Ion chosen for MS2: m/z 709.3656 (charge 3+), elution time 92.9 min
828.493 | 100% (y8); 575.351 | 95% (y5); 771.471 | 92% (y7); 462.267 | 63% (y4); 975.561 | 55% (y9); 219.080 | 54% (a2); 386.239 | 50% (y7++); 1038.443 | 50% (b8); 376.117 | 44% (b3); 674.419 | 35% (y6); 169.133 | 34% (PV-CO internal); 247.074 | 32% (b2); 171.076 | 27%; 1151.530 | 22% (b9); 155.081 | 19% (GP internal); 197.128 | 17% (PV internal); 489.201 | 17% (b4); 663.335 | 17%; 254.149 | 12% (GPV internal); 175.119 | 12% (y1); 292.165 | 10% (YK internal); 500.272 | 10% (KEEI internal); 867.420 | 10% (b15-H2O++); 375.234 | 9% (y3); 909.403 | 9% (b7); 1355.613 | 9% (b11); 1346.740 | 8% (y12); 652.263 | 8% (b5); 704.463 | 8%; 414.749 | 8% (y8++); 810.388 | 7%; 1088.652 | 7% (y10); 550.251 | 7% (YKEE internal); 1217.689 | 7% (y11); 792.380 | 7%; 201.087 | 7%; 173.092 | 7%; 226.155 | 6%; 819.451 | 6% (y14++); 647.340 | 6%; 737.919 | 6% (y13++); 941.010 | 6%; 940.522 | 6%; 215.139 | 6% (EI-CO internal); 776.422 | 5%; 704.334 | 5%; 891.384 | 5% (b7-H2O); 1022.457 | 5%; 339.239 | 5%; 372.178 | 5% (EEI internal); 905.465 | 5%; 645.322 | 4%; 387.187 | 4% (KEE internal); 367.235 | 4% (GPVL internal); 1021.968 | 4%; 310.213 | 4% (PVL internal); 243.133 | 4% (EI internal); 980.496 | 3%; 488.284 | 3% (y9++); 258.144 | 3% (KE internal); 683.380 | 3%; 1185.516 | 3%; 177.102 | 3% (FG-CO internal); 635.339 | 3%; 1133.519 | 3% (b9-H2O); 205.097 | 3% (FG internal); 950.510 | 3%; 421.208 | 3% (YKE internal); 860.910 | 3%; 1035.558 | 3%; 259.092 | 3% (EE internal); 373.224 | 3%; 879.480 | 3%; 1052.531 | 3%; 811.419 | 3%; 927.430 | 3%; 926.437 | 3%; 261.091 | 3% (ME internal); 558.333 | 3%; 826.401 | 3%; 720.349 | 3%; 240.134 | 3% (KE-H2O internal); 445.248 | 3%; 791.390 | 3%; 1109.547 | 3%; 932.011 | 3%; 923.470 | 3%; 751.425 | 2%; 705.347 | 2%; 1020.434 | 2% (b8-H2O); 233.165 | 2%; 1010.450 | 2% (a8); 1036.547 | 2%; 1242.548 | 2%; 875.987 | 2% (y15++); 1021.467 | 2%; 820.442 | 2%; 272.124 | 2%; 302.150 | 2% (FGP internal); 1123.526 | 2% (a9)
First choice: DMEIYKEEIFGPVLSTVR
Match confidence: 99%
Mods: none
Elemental formula: C96H152N22O30S
Theoretical neutral mass: 2125.0765 Da
Precursor error: -0.7 ppm
Cleavages seen: 15 of 17
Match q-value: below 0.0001
Protein: methylmalonate-semialdehyde dehydrogenase (CoA acylating) (Pden_4479, A1BAJ9)
Residues: 377-394

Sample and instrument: This one is from Paracoccus denitrificans SD1. enzyme=trypsin. Acquired on Orbitrap Exploris 480 with HCD.